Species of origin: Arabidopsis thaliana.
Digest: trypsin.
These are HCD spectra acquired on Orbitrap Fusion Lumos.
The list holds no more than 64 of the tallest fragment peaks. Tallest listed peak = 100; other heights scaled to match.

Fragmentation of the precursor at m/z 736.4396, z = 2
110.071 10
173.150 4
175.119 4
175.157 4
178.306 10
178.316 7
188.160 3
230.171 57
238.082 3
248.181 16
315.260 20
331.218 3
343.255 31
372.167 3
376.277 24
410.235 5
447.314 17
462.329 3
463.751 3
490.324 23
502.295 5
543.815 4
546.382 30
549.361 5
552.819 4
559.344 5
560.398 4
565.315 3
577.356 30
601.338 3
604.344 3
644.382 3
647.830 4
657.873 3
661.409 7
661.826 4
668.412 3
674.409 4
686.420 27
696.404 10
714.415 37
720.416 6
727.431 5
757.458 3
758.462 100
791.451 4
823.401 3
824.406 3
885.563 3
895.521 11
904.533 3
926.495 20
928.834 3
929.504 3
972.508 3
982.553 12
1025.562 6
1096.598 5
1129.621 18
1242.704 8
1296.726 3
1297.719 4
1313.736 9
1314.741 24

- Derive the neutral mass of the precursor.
  1470.865 Da, found by subtracting 1.00728 from the m/z and multiplying the difference by 2.

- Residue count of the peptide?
  9 residues in total.

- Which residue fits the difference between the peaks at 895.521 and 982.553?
  The difference is 87.032, which corresponds to serine (S), residue mass 87.032.

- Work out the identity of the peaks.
  y1 +K[TMT6plex] (376.277); y2 +A (447.314); y3 +V (546.382); y4 +D (661.409); y5 +P (758.462); y6 +H (895.521); y7 +S (982.553); y8 +F (1129.621); y8++ (565.315); b1 +[TMT6plex]-I (343.255); b2 +F (490.324); b3 +S (577.356); b4 +H (714.415); b6 +PD (926.495); b6++ (463.751); b7 +V (1025.562); b8 +A (1096.598); y4-NH3 (644.382); b3-H2O (559.344); b4-H2O (696.404); a1 (315.260); a2 (462.329); a3 (549.361); a4 (686.420); prec-H2O++ (727.431); internal FSH (372.167); imm. H (110.071); cleaved tag (230.171)

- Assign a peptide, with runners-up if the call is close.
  {"[TMT6plex]-IFSHPDVAK[TMT6plex]": "99%"}

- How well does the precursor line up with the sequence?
  The calculated m/z comes out at 736.4373, for an error of +3.1 ppm.